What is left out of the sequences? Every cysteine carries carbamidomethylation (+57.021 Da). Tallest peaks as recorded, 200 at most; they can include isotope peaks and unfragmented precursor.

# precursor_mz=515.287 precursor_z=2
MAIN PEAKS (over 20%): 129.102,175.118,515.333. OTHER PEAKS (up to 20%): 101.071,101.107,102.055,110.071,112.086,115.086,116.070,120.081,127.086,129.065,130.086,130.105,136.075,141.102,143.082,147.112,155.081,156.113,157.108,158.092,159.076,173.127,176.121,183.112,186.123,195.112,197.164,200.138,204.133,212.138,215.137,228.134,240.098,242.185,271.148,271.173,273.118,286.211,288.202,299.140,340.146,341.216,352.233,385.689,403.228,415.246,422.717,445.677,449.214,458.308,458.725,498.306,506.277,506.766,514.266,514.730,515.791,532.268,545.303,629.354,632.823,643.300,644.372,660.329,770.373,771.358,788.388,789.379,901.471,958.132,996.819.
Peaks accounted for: 175.12 y1 +R | 403.23 y3 +ID | 532.27 y4 +E | 660.33 y5 +Q | 788.39 y6 +Q | 901.47 y7 +L | 242.19 b2 +KL | 498.31 b4 +QQ | 157.11 y1-H2O | 158.09 y1-NH3 | 273.12 y2-NH3 | 643.30 y5-NH3 | 770.37 y6-H2O | 771.36 y6-NH3 | 385.69 y6-H2O 2+ | 352.23 b3-H2O | 101.11 a1 | 506.28 precursor-H2O 2+ | 101.07 imm(Q) | 102.06 imm(E) | 112.09 imm(R-NH3) | 176.12 y1 isotope
Candidate: KLQQEIDR [secure]
Mods: none
Calculated monoisotopic mass: 1028.5615 Da
Cleavages seen: 6 of 7
Precursor neutral mass: 1028.559 Da
Stretches of unproven order: I6-D7

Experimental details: Sampled organism(s): Saccharomycopsis capsularis. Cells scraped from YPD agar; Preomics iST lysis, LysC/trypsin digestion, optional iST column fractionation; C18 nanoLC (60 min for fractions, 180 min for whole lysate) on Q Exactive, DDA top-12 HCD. Recorded for this sample: strain: CBS7262; material: cells; time: vegetative growth, 3 days; medium: YPD agar. The proteins underwent trypsin digestion. Acquired on Q Exactive. Peaks come from MaxQuant's processed lists, in which most multiply charged fragments are given as 1+.